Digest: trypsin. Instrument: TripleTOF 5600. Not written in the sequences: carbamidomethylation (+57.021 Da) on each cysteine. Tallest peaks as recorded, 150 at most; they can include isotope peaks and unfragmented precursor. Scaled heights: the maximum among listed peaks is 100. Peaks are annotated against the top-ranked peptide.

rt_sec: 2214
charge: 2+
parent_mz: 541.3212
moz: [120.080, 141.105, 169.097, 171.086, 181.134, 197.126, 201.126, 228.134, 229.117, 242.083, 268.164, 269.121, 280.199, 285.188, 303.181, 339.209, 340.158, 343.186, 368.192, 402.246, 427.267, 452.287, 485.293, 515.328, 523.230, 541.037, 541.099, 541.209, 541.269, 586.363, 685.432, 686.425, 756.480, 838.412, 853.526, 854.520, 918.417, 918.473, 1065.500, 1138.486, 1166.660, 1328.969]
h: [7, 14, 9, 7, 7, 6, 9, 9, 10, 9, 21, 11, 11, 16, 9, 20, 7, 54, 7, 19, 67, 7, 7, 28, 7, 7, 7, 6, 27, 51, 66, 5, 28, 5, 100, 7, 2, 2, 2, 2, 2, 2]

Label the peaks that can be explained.
853.526 y8
427.267 y8²⁺
685.432 y6
586.363 y5
515.328 y4
756.480 y7
268.164 int(PAV)
402.246 y3
229.117 b2
201.126 a2
228.134 int(VQ)
303.181 y2
169.097 int(PA)
452.287 int(PAVAI)

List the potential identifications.
VEPAVAIVQR
P(correct): 0.99

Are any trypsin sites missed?
Zero missed sites.

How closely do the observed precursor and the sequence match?
Theoretical m/z 541.3218; mass error -1.2 ppm.

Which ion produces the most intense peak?
The ion y8 accounts for m/z 853.526: the last 8 residues (PAVAIVQR), charge 1+.

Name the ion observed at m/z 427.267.
It is y8²⁺ at m/z 427.267: the last 8 residues (PAVAIVQR), charge 2+.